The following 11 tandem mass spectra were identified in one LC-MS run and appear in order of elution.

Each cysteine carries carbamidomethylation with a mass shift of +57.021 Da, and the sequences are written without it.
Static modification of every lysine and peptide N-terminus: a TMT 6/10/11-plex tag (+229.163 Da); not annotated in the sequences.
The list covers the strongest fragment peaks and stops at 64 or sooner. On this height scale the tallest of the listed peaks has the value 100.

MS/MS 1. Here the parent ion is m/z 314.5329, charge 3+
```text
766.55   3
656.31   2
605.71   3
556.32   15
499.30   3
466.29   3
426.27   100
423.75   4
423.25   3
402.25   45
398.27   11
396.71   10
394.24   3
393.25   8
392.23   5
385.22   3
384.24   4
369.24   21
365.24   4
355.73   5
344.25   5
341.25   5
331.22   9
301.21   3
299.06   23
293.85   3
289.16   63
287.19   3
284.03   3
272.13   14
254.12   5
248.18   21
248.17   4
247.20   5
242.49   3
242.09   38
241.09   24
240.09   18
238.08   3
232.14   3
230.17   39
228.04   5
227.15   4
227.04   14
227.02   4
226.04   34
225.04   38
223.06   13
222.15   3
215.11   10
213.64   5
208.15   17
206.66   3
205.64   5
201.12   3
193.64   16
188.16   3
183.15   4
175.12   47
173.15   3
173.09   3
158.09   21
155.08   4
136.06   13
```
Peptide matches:
1) RGPLGGR | 99%
Cleavages seen: 6 of 6
Identified fragments:
```text
766.55   3 (?)
656.31   2 (?)
605.71   3 (?)
556.32   15 (y6+)
499.30   3 (y5+)
466.29   3 (?)
426.27   100 (b2-NH3+)
423.75   4 (?)
423.25   3 (?)
402.25   45 (y4+)
398.27   11 (?)
396.71   10 (?)
394.24   3 (?)
393.25   8 (?)
392.23   5 (?)
385.22   3 (y4-NH3+)
384.24   4 (b6++)
369.24   21 (?)
365.24   4 (?)
355.73   5 (b5++)
344.25   5 (?)
341.25   5 (?)
331.22   9 (?)
301.21   3 (?)
299.06   23 (?)
293.85   3 (?)
289.16   63 (y3+)
287.19   3 (?)
284.03   3 (?)
272.13   14 (y3-NH3+)
254.12   5 (?)
248.18   21 (?)
248.17   4 (?)
247.20   5 (?)
242.49   3 (?)
242.09   38 (?)
241.09   24 (?)
240.09   18 (?)
238.08   3 (?)
232.14   3 (y2+)
230.17   39 (intact tag)
228.04   5 (?)
227.15   4 (?)
227.04   14 (?)
227.02   4 (?)
226.04   34 (?)
225.04   38 (?)
223.06   13 (?)
222.15   3 (b2++)
215.11   10 (y2-NH3+)
213.64   5 (b2-NH3++)
208.15   17 (?)
206.66   3 (?)
205.64   5 (?)
201.12   3 (?)
193.64   16 (b1++)
188.16   3 (?)
183.15   4 (?)
175.12   47 (y1+)
173.15   3 (?)
173.09   3 (?)
158.09   21 (y1-NH3+)
155.08   4 (internal GP)
136.06   13 (?)
```

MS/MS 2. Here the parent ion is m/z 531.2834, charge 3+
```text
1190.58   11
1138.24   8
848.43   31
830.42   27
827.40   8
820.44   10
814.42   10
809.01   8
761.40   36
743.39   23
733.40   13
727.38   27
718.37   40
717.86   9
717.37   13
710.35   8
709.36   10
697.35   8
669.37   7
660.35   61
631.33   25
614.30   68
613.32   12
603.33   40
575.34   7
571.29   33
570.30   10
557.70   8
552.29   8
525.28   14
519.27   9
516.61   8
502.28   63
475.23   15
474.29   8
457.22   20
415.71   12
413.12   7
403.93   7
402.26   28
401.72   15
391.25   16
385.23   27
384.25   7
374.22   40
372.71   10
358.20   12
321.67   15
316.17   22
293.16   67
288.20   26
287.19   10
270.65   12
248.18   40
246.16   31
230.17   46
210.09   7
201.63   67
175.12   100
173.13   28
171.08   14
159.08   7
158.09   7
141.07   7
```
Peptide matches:
1) GSQTGTSIGGDARR | 99%
Cleavages seen: 10 of 13
Identified fragments:
```text
1190.58   11 (b11+)
1138.24   8 (?)
848.43   31 (b7+)
830.42   27 (b7-H2O+)
827.40   8 (?)
820.44   10 (a7+)
814.42   10 (y8-NH3+)
809.01   8 (?)
761.40   36 (b6+)
743.39   23 (b6-H2O+)
733.40   13 (a6+)
727.38   27 (y7-NH3+)
718.37   40 (?)
717.86   9 (?)
717.37   13 (?)
710.35   8 (?)
709.36   10 (b13++)
697.35   8 (?)
669.37   7 (?)
660.35   61 (b5+)
631.33   25 (y6+)
614.30   68 (y6-NH3+)
613.32   12 (y6-H2O+)
603.33   40 (b4+)
575.34   7 (a4+)
571.29   33 (?)
570.30   10 (?)
557.70   8 (?)
552.29   8 (?)
525.28   14 (prec-H2O+++)
519.27   9 (?)
516.61   8 (?)
502.28   63 (b3+)
475.23   15 (?)
474.29   8 (a3+)
457.22   20 (?)
415.71   12 (?)
413.12   7 (?)
403.93   7 (?)
402.26   28 (y3+)
401.72   15 (?)
391.25   16 (?)
385.23   27 (y3-NH3+)
384.25   7 (y3-H2O+)
374.22   40 (b2+)
372.71   10 (y7++)
358.20   12 (?)
321.67   15 (?)
316.17   22 (y6++)
293.16   67 (?)
288.20   26 (?)
287.19   10 (b1+)
270.65   12 (?)
248.18   40 (?)
246.16   31 (?)
230.17   46 (intact tag)
210.09   7 (?)
201.63   67 (y3++)
175.12   100 (y1+)
173.13   28 (?)
171.08   14 (?)
159.08   7 (internal TG)
158.09   7 (y1-NH3+)
141.07   7 (internal TG-H2O)
```

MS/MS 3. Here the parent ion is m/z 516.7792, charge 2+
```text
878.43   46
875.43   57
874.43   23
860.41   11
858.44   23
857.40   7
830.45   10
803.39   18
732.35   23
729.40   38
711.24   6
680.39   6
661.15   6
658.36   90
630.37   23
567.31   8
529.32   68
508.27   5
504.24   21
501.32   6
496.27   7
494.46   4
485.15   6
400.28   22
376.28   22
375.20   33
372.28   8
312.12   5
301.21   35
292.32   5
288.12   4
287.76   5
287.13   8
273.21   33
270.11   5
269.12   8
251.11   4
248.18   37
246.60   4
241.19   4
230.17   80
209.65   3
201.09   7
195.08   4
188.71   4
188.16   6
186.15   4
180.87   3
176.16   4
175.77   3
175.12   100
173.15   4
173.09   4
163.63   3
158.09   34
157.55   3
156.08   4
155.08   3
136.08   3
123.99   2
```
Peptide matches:
1) AVEEAER | 95%
Cleavages seen: 6 of 6
Identified fragments:
```text
878.43   46 (?)
875.43   57 (?)
874.43   23 (?)
860.41   11 (?)
858.44   23 (b6+)
857.40   7 (?)
830.45   10 (a6+)
803.39   18 (?)
732.35   23 (y6+)
729.40   38 (b5+)
711.24   6 (?)
680.39   6 (?)
661.15   6 (?)
658.36   90 (b4+)
630.37   23 (a4+)
567.31   8 (?)
529.32   68 (b3+)
508.27   5 (?)
504.24   21 (y4+)
501.32   6 (a3+)
496.27   7 (?)
494.46   4 (?)
485.15   6 (?)
400.28   22 (b2+)
376.28   22 (?)
375.20   33 (y3+)
372.28   8 (a2+)
312.12   5 (?)
301.21   35 (b1+)
292.32   5 (?)
288.12   4 (?)
287.76   5 (?)
287.13   8 (y2-NH3+)
273.21   33 (a1+)
270.11   5 (?)
269.12   8 (?)
251.11   4 (?)
248.18   37 (?)
246.60   4 (?)
241.19   4 (?)
230.17   80 (intact tag)
209.65   3 (?)
201.09   7 (internal EA)
195.08   4 (?)
188.71   4 (?)
188.16   6 (?)
186.15   4 (?)
180.87   3 (?)
176.16   4 (?)
175.77   3 (?)
175.12   100 (y1+)
173.15   4 (?)
173.09   4 (internal EA-CO)
163.63   3 (?)
158.09   34 (y1-NH3+)
157.55   3 (?)
156.08   4 (?)
155.08   3 (?)
136.08   3 (?)
123.99   2 (?)
```

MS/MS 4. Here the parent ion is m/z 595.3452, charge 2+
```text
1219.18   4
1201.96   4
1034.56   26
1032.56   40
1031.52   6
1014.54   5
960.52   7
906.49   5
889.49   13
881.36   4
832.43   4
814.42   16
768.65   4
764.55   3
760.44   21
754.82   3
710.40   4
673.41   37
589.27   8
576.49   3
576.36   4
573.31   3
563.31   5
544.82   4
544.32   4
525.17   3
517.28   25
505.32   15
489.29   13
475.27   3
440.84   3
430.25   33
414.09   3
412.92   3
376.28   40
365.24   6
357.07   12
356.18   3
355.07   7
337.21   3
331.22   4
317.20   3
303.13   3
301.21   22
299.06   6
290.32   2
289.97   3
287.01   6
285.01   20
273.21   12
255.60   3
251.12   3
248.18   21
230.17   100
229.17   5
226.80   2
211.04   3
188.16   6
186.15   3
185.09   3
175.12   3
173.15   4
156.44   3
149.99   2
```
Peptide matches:
1) AESPAEK | 99%
Cleavages seen: 6 of 6
Identified fragments:
```text
1219.18   4 (?)
1201.96   4 (?)
1034.56   26 (?)
1032.56   40 (?)
1031.52   6 (?)
1014.54   5 (?)
960.52   7 (?)
906.49   5 (?)
889.49   13 (y6+)
881.36   4 (?)
832.43   4 (?)
814.42   16 (b6+)
768.65   4 (?)
764.55   3 (?)
760.44   21 (y5+)
754.82   3 (?)
710.40   4 (?)
673.41   37 (y4+)
589.27   8 (?)
576.49   3 (?)
576.36   4 (y3+)
573.31   3 (?)
563.31   5 (?)
544.82   4 (?)
544.32   4 (?)
525.17   3 (?)
517.28   25 (b3+)
505.32   15 (y2+)
489.29   13 (a3+)
475.27   3 (?)
440.84   3 (?)
430.25   33 (b2+)
414.09   3 (?)
412.92   3 (?)
376.28   40 (y1+)
365.24   6 (?)
357.07   12 (?)
356.18   3 (?)
355.07   7 (?)
337.21   3 (y4++)
331.22   4 (?)
317.20   3 (?)
303.13   3 (?)
301.21   22 (b1+)
299.06   6 (?)
290.32   2 (?)
289.97   3 (?)
287.01   6 (?)
285.01   20 (?)
273.21   12 (a1+)
255.60   3 (?)
251.12   3 (?)
248.18   21 (?)
230.17   100 (intact tag)
229.17   5 (?)
226.80   2 (?)
211.04   3 (?)
188.16   6 (?)
186.15   3 (?)
185.09   3 (?)
175.12   3 (?)
173.15   4 (?)
156.44   3 (?)
149.99   2 (?)
```

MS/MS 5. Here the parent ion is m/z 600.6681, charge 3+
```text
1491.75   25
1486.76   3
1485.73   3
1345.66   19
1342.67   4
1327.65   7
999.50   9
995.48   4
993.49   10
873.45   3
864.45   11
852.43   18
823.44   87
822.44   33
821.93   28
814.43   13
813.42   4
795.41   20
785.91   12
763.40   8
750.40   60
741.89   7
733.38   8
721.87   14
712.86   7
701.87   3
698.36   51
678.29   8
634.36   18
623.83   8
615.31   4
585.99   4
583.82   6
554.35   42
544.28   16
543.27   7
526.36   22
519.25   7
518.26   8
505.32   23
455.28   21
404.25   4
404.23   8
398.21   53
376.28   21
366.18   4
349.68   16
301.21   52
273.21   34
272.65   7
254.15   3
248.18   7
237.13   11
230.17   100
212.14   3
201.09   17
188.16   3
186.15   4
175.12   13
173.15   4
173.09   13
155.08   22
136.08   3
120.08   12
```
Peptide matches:
1) APGVPRETEEEK | 99%
Cleavages seen: 10 of 11
Identified fragments:
```text
1491.75   25 (?)
1486.76   3 (?)
1485.73   3 (?)
1345.66   19 (?)
1342.67   4 (?)
1327.65   7 (?)
999.50   9 (?)
995.48   4 (?)
993.49   10 (y6+)
873.45   3 (?)
864.45   11 (y5+)
852.43   18 (?)
823.44   87 (?)
822.44   33 (?)
821.93   28 (?)
814.43   13 (?)
813.42   4 (?)
795.41   20 (?)
785.91   12 (?)
763.40   8 (y4+)
750.40   60 (y11++)
741.89   7 (y11-NH3++)
733.38   8 (?)
721.87   14 (?)
712.86   7 (b11++)
701.87   3 (y10++)
698.36   51 (?)
678.29   8 (?)
634.36   18 (y3+)
623.83   8 (y8++)
615.31   4 (y8-NH3++)
585.99   4 (?)
583.82   6 (b9++)
554.35   42 (b4+)
544.28   16 (?)
543.27   7 (?)
526.36   22 (a4+)
519.25   7 (?)
518.26   8 (?)
505.32   23 (y2+)
455.28   21 (b3+)
404.25   4 (b6++)
404.23   8 (?)
398.21   53 (?)
376.28   21 (y1+)
366.18   4 (?)
349.68   16 (?)
301.21   52 (b1+)
273.21   34 (a1+)
272.65   7 (?)
254.15   3 (internal PGV)
248.18   7 (?)
237.13   11 (?)
230.17   100 (intact tag)
212.14   3 (?)
201.09   17 (?)
188.16   3 (?)
186.15   4 (?)
175.12   13 (?)
173.15   4 (?)
173.09   13 (?)
155.08   22 (?)
136.08   3 (?)
120.08   12 (?)
```

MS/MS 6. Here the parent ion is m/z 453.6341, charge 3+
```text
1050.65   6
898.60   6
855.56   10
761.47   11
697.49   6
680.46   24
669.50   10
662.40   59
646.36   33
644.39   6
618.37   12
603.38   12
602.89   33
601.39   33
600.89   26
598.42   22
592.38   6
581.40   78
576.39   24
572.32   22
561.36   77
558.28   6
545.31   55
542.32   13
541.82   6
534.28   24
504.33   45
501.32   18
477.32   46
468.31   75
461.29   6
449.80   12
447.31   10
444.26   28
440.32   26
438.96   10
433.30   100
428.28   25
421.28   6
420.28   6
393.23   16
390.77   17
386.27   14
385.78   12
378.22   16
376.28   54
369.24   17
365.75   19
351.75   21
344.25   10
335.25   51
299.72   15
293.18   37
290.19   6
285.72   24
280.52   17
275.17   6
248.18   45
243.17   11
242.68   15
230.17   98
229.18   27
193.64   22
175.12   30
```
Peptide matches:
1) RVLVTGAGK | 99%
Cleavages seen: 8 of 8
Identified fragments:
```text
1050.65   6 (?)
898.60   6 (?)
855.56   10 (b6+)
761.47   11 (y6+)
697.49   6 (b4+)
680.46   24 (b4-NH3+)
669.50   10 (a4+)
662.40   59 (y5+)
646.36   33 (?)
644.39   6 (y5-H2O+)
618.37   12 (?)
603.38   12 (?)
602.89   33 (?)
601.39   33 (?)
600.89   26 (?)
598.42   22 (b3+)
592.38   6 (?)
581.40   78 (b3-NH3+)
576.39   24 (?)
572.32   22 (?)
561.36   77 (y4+)
558.28   6 (?)
545.31   55 (?)
542.32   13 (?)
541.82   6 (?)
534.28   24 (?)
504.33   45 (y3+)
501.32   18 (?)
477.32   46 (?)
468.31   75 (b2-NH3+)
461.29   6 (?)
449.80   12 (?)
447.31   10 (?)
444.26   28 (?)
440.32   26 (?)
438.96   10 (?)
433.30   100 (y2+)
428.28   25 (b6++)
421.28   6 (?)
420.28   6 (?)
393.23   16 (?)
390.77   17 (b5-H2O++)
386.27   14 (b1+)
385.78   12 (?)
378.22   16 (?)
376.28   54 (y1+)
369.24   17 (?)
365.75   19 (?)
351.75   21 (?)
344.25   10 (?)
335.25   51 (?)
299.72   15 (b3++)
293.18   37 (?)
290.19   6 (?)
285.72   24 (?)
280.52   17 (?)
275.17   6 (?)
248.18   45 (?)
243.17   11 (b2++)
242.68   15 (?)
230.17   98 (intact tag)
229.18   27 (?)
193.64   22 (b1++)
175.12   30 (?)
```

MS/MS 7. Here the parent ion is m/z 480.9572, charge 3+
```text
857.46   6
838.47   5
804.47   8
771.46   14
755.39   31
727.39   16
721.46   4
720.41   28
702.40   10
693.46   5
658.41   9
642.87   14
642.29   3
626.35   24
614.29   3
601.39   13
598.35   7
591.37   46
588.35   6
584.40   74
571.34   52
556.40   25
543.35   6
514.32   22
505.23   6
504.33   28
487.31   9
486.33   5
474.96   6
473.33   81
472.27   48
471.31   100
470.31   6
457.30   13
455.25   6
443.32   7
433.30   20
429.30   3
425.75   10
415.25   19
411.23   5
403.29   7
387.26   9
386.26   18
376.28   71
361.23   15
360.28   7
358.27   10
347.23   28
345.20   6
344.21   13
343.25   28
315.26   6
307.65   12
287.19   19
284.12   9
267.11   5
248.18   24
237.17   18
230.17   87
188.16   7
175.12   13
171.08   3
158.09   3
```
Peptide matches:
1) LQLHESQK | 99%
Cleavages seen: 7 of 7
Identified fragments:
```text
857.46   6 (y5+)
838.47   5 (?)
804.47   8 (?)
771.46   14 (?)
755.39   31 (?)
727.39   16 (?)
721.46   4 (b4+)
720.41   28 (y4+)
702.40   10 (y4-H2O+)
693.46   5 (a4+)
658.41   9 (?)
642.87   14 (?)
642.29   3 (?)
626.35   24 (?)
614.29   3 (?)
601.39   13 (?)
598.35   7 (?)
591.37   46 (y3+)
588.35   6 (?)
584.40   74 (b3+)
571.34   52 (?)
556.40   25 (a3+)
543.35   6 (?)
514.32   22 (?)
505.23   6 (?)
504.33   28 (y2+)
487.31   9 (y2-NH3+)
486.33   5 (y2-H2O+)
474.96   6 (prec-H2O+++)
473.33   81 (?)
472.27   48 (?)
471.31   100 (b2+)
470.31   6 (?)
457.30   13 (?)
455.25   6 (?)
443.32   7 (a2+)
433.30   20 (?)
429.30   3 (?)
425.75   10 (b5++)
415.25   19 (?)
411.23   5 (?)
403.29   7 (?)
387.26   9 (?)
386.26   18 (?)
376.28   71 (y1+)
361.23   15 (b4++)
360.28   7 (?)
358.27   10 (y1-H2O+)
347.23   28 (?)
345.20   6 (?)
344.21   13 (?)
343.25   28 (b1+)
315.26   6 (a1+)
307.65   12 (?)
287.19   19 (?)
284.12   9 (?)
267.11   5 (?)
248.18   24 (?)
237.17   18 (?)
230.17   87 (intact tag)
188.16   7 (?)
175.12   13 (?)
171.08   3 (?)
158.09   3 (?)
```

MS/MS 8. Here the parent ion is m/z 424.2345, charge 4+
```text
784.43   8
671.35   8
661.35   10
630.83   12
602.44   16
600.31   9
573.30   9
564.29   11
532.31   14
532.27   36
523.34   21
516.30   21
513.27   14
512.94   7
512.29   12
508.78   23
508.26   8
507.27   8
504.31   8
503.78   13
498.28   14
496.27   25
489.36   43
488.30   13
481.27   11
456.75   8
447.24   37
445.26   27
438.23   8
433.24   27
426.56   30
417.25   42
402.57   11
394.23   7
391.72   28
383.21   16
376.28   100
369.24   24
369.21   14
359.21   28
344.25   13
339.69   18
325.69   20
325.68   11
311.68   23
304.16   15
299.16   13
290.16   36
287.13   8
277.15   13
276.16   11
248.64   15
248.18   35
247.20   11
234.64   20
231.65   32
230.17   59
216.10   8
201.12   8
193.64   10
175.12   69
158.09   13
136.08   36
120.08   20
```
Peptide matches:
1) RYESQLRDLER | 99%
Cleavages seen: 10 of 10
Identified fragments:
```text
784.43   8 (y6-NH3+)
671.35   8 (y5-NH3+)
661.35   10 (b3-NH3+)
630.83   12 (b8-NH3++)
602.44   16 (?)
600.31   9 (?)
573.30   9 (y9++)
564.29   11 (y9-H2O++)
532.31   14 (b2-NH3+)
532.27   36 (y4+)
523.34   21 (?)
516.30   21 (?)
513.27   14 (?)
512.94   7 (?)
512.29   12 (?)
508.78   23 (y8++)
508.26   8 (?)
507.27   8 (b10+++)
504.31   8 (?)
503.78   13 (b6++)
498.28   14 (?)
496.27   25 (?)
489.36   43 (?)
488.30   13 (?)
481.27   11 (?)
456.75   8 (y7-NH3++)
447.24   37 (b5++)
445.26   27 (?)
438.23   8 (b5-H2O++)
433.24   27 (?)
426.56   30 (b8+++)
417.25   42 (y3+)
402.57   11 (?)
394.23   7 (?)
391.72   28 (?)
383.21   16 (b4++)
376.28   100 (?)
369.24   24 (?)
369.21   14 (?)
359.21   28 (?)
344.25   13 (?)
339.69   18 (b3++)
325.69   20 (?)
325.68   11 (?)
311.68   23 (?)
304.16   15 (y2+)
299.16   13 (?)
290.16   36 (?)
287.13   8 (y2-NH3+)
277.15   13 (?)
276.16   11 (?)
248.64   15 (?)
248.18   35 (?)
247.20   11 (?)
234.64   20 (?)
231.65   32 (?)
230.17   59 (intact tag)
216.10   8 (?)
201.12   8 (?)
193.64   10 (b1++)
175.12   69 (y1+)
158.09   13 (y1-NH3+)
136.08   36 (immonium Y)
120.08   20 (?)
```

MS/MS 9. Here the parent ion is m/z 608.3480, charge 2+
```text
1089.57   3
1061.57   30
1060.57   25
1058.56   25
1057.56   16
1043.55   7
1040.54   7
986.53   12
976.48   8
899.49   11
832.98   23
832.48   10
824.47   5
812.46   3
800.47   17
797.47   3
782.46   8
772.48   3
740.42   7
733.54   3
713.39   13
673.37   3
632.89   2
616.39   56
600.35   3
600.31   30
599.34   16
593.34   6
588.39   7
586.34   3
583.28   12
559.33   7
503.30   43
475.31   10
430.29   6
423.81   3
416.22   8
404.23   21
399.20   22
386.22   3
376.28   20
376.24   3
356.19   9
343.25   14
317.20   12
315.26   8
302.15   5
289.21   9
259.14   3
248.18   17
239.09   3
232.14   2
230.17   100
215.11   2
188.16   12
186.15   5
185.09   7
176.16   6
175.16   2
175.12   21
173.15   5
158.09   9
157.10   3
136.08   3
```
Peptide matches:
1) SSVLPSPSGR | 99%
Cleavages seen: 7 of 9
Identified fragments:
```text
1089.57   3 (?)
1061.57   30 (?)
1060.57   25 (?)
1058.56   25 (?)
1057.56   16 (?)
1043.55   7 (?)
1040.54   7 (?)
986.53   12 (?)
976.48   8 (?)
899.49   11 (y9+)
832.98   23 (?)
832.48   10 (?)
824.47   5 (?)
812.46   3 (y8+)
800.47   17 (b6+)
797.47   3 (?)
782.46   8 (b6-H2O+)
772.48   3 (a6+)
740.42   7 (?)
733.54   3 (?)
713.39   13 (y7+)
673.37   3 (?)
632.89   2 (?)
616.39   56 (b4+)
600.35   3 (?)
600.31   30 (y6+)
599.34   16 (prec-H2O++)
593.34   6 (?)
588.39   7 (a4+)
586.34   3 (?)
583.28   12 (y6-NH3+)
559.33   7 (?)
503.30   43 (b3+)
475.31   10 (a3+)
430.29   6 (?)
423.81   3 (?)
416.22   8 (y4+)
404.23   21 (b2+)
399.20   22 (y4-NH3+)
386.22   3 (b2-H2O+)
376.28   20 (?)
376.24   3 (a2+)
356.19   9 (?)
343.25   14 (?)
317.20   12 (b1+)
315.26   8 (?)
302.15   5 (y3-NH3+)
289.21   9 (a1+)
259.14   3 (?)
248.18   17 (?)
239.09   3 (?)
232.14   2 (y2+)
230.17   100 (intact tag)
215.11   2 (y2-NH3+)
188.16   12 (?)
186.15   5 (?)
185.09   7 (internal PS)
176.16   6 (?)
175.16   2 (?)
175.12   21 (y1+)
173.15   5 (?)
158.09   9 (y1-NH3+)
157.10   3 (internal PS-CO)
136.08   3 (?)
```

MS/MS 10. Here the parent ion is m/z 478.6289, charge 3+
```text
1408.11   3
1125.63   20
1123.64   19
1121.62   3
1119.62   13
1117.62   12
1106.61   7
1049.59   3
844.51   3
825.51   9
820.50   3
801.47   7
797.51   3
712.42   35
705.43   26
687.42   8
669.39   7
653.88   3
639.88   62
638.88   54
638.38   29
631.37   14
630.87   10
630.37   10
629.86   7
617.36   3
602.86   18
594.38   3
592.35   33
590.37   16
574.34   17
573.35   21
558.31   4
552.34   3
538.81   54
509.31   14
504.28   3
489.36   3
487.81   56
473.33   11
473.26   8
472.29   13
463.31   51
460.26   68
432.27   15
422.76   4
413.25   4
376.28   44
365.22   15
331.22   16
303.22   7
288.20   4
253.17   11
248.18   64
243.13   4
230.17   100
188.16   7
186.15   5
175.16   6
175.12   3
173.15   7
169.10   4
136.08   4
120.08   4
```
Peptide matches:
1) TELRLESK | 99%
Cleavages seen: 7 of 7
Identified fragments:
```text
1408.11   3 (?)
1125.63   20 (?)
1123.64   19 (?)
1121.62   3 (?)
1119.62   13 (?)
1117.62   12 (?)
1106.61   7 (?)
1049.59   3 (?)
844.51   3 (y5-NH3+)
825.51   9 (b5-NH3+)
820.50   3 (?)
801.47   7 (?)
797.51   3 (?)
712.42   35 (b4-NH3+)
705.43   26 (y4+)
687.42   8 (y4-H2O+)
669.39   7 (?)
653.88   3 (?)
639.88   62 (?)
638.88   54 (?)
638.38   29 (?)
631.37   14 (?)
630.87   10 (?)
630.37   10 (?)
629.86   7 (?)
617.36   3 (?)
602.86   18 (?)
594.38   3 (?)
592.35   33 (y3+)
590.37   16 (?)
574.34   17 (y3-H2O+)
573.35   21 (b3+)
558.31   4 (?)
552.34   3 (y7++)
538.81   54 (?)
509.31   14 (?)
504.28   3 (?)
489.36   3 (?)
487.81   56 (y6++)
473.33   11 (?)
473.26   8 (?)
472.29   13 (?)
463.31   51 (y2+)
460.26   68 (b2+)
432.27   15 (a2+)
422.76   4 (y5-NH3++)
413.25   4 (b5-NH3++)
376.28   44 (y1+)
365.22   15 (b4++)
331.22   16 (b1+)
303.22   7 (a1+)
288.20   4 (?)
253.17   11 (?)
248.18   64 (?)
243.13   4 (?)
230.17   100 (intact tag)
188.16   7 (?)
186.15   5 (?)
175.16   6 (?)
175.12   3 (?)
173.15   7 (?)
169.10   4 (?)
136.08   4 (?)
120.08   4 (?)
```

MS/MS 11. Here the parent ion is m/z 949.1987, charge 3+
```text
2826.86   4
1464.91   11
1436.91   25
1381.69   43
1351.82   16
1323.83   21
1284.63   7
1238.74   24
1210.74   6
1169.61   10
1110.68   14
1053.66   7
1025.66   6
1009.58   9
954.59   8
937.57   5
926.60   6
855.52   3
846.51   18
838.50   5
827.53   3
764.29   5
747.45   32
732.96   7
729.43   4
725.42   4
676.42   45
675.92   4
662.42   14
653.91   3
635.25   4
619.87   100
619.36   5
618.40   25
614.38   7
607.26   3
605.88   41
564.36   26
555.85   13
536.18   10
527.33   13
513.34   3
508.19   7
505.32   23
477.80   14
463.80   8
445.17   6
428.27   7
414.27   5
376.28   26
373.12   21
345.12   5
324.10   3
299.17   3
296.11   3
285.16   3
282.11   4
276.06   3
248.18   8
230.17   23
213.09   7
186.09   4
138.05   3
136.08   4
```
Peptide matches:
1) IRDQLVVGQLIPDCYVELEK | 99%
Cleavages seen: 16 of 19
Identified fragments:
```text
2826.86   4 (?)
1464.91   11 (b11+)
1436.91   25 (a11+)
1381.69   43 (y9+)
1351.82   16 (b10+)
1323.83   21 (a10+)
1284.63   7 (y8+)
1238.74   24 (b9+)
1210.74   6 (a9+)
1169.61   10 (y7+)
1110.68   14 (b8+)
1053.66   7 (b7+)
1025.66   6 (a7+)
1009.58   9 (y6+)
954.59   8 (b6+)
937.57   5 (b6-NH3+)
926.60   6 (a6+)
855.52   3 (b5+)
846.51   18 (y5+)
838.50   5 (b5-NH3+)
827.53   3 (a5+)
764.29   5 (internal PDCYVE)
747.45   32 (y4+)
732.96   7 (b11++)
729.43   4 (y4-H2O+)
725.42   4 (b4-NH3+)
676.42   45 (b10++)
675.92   4 (?)
662.42   14 (?)
653.91   3 (?)
635.25   4 (internal PDCYV)
619.87   100 (b9++)
619.36   5 (?)
618.40   25 (y3+)
614.38   7 (b3+)
607.26   3 (?)
605.88   41 (?)
564.36   26 (?)
555.85   13 (b8++)
536.18   10 (internal PDCY)
527.33   13 (b7++)
513.34   3 (?)
508.19   7 (?)
505.32   23 (y2+)
477.80   14 (b6++)
463.80   8 (?)
445.17   6 (?)
428.27   7 (b5++)
414.27   5 (?)
376.28   26 (y1+)
373.12   21 (internal PDC)
345.12   5 (?)
324.10   3 (internal CY)
299.17   3 (internal GQL)
296.11   3 (internal CY-CO)
285.16   3 (internal VGQ)
282.11   4 (?)
276.06   3 (internal DC)
248.18   8 (?)
230.17   23 (intact tag)
213.09   7 (internal PD)
186.09   4 (internal GQ)
138.05   3 (?)
136.08   4 (immonium Y)
```

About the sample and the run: The sample was sourced from Homo sapiens. Digestion protease: trypsin. Instrument: Q Exactive, HCD.